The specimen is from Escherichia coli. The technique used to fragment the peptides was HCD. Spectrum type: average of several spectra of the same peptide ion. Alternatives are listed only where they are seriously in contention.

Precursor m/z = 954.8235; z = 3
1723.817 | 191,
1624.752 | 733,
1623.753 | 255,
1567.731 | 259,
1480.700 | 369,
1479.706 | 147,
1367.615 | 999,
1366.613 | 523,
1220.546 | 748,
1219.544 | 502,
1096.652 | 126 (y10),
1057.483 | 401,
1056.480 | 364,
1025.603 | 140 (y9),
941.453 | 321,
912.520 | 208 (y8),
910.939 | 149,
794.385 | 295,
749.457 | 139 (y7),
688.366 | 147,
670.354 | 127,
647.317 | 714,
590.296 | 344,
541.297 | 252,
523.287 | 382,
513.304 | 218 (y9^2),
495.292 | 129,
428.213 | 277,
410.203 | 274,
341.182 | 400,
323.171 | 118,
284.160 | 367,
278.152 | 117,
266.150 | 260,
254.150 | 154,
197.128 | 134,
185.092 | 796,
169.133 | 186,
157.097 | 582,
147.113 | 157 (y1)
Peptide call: N[+0.9840]GVN[+0.9840]LFAGDKYAGLSEQALYYIGGVIK
Estimated confidence: toss-up, 60%
Lower-ranked matches: another sequence or form [toss-up, 40%]